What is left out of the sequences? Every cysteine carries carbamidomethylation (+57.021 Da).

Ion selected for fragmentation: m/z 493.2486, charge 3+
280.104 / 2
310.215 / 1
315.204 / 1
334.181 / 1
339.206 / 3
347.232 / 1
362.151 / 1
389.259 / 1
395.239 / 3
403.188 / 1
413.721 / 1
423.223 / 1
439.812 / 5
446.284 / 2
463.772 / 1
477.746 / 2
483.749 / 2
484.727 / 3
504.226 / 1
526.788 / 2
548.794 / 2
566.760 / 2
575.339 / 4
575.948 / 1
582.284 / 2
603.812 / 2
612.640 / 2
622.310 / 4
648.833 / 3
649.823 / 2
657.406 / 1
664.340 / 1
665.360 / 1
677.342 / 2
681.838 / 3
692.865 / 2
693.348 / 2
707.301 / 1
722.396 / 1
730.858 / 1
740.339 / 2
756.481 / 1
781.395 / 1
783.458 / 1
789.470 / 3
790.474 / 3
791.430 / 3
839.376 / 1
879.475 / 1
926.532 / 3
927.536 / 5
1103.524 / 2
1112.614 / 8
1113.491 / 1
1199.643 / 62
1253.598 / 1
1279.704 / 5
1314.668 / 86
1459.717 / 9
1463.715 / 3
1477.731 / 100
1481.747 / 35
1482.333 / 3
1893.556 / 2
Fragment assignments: 347.232 -> y3 | 395.239 -> y6(2+) | 463.772 -> y7(2+) | 575.339 -> y5 | 648.833 -> y10-18(2+) | 789.470 -> y6 | 926.532 -> y7 | 1112.614 -> y8 | 1113.491 -> b8-18 | 1199.643 -> y9 | 1314.668 -> y10 | 1477.731 -> parent
Ranking:
1. YDSWHK(+86.04)EVLSK: 90%
Modifications: hydroxyisobutyrylation on K6; Molecular formula: C68H100N16O21; Calculated monoisotopic mass: 1476.7249 Da; Protein: Cytoplasmic dynein 1 heavy chain 1 (Dync1h1, Q9JHU4); Protein positions: 1118-1128

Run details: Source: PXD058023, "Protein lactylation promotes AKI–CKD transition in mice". Taxonomy: Mus musculus. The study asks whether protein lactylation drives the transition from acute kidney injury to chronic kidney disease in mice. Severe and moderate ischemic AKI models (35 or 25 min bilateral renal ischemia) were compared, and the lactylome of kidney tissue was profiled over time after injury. Recorded for this sample: material: kidney. The enzyme used for digestion was trypsin. The mass spectrometer used for acquisition was timsTOF Pro. These are deconvoluted peaks, so an ion of higher charge, the precursor included, can appear at its 1+ m/z.